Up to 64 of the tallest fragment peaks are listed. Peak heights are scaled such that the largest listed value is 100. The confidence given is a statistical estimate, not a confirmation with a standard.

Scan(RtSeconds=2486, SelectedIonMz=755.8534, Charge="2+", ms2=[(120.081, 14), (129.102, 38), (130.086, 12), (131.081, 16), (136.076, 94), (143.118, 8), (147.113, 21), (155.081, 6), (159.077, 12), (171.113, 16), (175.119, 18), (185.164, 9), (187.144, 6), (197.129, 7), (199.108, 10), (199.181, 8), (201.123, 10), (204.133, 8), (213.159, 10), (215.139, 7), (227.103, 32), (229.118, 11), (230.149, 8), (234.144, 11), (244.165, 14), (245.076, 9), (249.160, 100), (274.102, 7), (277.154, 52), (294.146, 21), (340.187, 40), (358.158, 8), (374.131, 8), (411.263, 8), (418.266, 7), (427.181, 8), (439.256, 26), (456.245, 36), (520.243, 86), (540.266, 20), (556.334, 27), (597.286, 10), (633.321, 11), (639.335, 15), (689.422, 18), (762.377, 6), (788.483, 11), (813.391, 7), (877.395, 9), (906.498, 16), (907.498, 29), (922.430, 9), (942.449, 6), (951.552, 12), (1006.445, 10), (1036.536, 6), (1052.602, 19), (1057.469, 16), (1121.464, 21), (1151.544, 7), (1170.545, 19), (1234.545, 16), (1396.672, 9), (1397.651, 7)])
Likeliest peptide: LYLDEDELPEM[+15.9949]K [firm, 99%]
Calculated monoisotopic mass: 1509.6909 Da | Precursor error: +0.9 ppm | Matched intensity: 54% | Backbone bonds with an ion: 9 of 11 | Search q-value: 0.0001 | Residues whose order the peaks leave open: L1-Y2, P9-E10
What each peak is: y1 147.113 | y2 294.146 | y4 520.243 | y5 633.321 | y6 762.377 | y7 877.395 | y8 1006.445 | y9 1121.464 | y10 1234.545 | b2 277.154 | y1-18 129.102 | y1-17 130.086 | y2-64 230.149 | y4-64 456.245 | y9-64 1057.469 | y10-64 1170.545 | a2 249.160 | ELP internal 340.187 | LDE internal 358.158 | imm Y 136.076
Likely interfering peptide: SADGETYVTGLAISK/2 at m/z 756.38, with b2 159.077 | y2 234.144 | b3 274.102 | y4 418.266 | y7 689.422 | y8 788.483 | y9 951.552 | y10 1052.602

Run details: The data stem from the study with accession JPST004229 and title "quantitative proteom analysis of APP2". Source organism: Arabidopsis thaliana. The peptides result from digestion with trypsin. MS2 spectra: HCD, acquired on Orbitrap Exploris 480.